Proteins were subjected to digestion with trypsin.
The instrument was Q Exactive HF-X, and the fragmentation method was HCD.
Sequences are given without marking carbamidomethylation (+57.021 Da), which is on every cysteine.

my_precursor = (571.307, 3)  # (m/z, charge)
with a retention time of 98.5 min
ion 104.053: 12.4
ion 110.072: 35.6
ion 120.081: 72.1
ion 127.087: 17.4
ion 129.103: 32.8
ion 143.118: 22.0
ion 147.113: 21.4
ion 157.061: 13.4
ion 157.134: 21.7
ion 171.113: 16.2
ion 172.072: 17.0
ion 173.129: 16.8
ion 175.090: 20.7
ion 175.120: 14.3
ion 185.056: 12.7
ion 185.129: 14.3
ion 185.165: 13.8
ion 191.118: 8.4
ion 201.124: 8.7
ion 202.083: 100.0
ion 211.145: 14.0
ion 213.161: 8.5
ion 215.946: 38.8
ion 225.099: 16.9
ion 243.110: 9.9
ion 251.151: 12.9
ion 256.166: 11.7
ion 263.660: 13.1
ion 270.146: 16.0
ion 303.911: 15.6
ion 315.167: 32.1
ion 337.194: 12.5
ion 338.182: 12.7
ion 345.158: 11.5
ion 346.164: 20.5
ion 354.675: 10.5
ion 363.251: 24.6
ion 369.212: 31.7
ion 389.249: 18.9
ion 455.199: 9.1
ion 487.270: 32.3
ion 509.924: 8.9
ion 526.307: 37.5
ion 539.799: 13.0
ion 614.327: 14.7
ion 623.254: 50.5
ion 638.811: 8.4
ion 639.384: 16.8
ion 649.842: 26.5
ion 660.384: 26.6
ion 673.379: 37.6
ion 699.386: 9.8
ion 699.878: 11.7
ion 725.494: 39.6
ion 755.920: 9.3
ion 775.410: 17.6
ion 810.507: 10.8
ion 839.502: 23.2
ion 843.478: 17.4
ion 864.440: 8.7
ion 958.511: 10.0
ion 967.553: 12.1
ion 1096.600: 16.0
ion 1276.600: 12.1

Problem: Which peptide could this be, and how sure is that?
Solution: SNLVAMEQSILHLEK
How sure: secure

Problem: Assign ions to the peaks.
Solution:
147.113  y1
639.384  y5
839.502  y7
967.553  y8
1096.600  y9
614.327  y10++
649.842  y11++
755.920  y13++
202.083  b2
315.167  b3
129.103  y1-H2O
539.799  y9-H2O++
185.056  b2-NH3
104.053  imm. M
110.072  imm. H

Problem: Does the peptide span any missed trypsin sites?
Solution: No.